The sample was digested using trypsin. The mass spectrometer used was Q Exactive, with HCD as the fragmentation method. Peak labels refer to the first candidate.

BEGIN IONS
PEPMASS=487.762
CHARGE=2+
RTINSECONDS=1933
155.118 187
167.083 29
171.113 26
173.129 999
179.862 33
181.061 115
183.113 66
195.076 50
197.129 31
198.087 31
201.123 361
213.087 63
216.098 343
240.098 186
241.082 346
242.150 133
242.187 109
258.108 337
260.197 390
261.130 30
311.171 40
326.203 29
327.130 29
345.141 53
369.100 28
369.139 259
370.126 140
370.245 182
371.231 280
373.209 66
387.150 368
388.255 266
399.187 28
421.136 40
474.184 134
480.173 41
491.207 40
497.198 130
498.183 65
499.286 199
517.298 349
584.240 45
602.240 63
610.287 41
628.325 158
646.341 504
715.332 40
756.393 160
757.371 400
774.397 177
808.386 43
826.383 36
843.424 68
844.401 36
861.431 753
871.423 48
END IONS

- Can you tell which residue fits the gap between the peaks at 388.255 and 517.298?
  The gap comes to 129.043. The residue that fits is glutamate (E), residue mass 129.043.

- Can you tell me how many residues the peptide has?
  It has 8 residues.

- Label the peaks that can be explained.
  260.197  y2
388.255  y3
517.298  y4
646.341  y5
774.397  y6
861.431  y7
201.123  b2
715.332  b6
242.187  y2-H2O
370.245  y3-H2O
371.231  y3-NH3
499.286  y4-H2O
628.325  y5-H2O
756.393  y6-H2O
757.371  y6-NH3
843.424  y7-H2O
844.401  y7-NH3
183.113  b2-H2O
311.171  b3-H2O
173.129  a2
198.087  internal-SQ-H2O
216.098  internal-SQ
240.098  internal-QE-H2O
242.150  internal-QL
258.108  internal-QE
327.130  internal-SQE-H2O
345.141  internal-SQE
369.139  internal-QEE-H2O
387.150  internal-QEE
474.184  internal-SQEE

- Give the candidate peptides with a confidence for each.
  LSQEEQLK
Estimated probability: 99%

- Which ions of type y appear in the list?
  y2, y3, y4, y5, y6 and y7.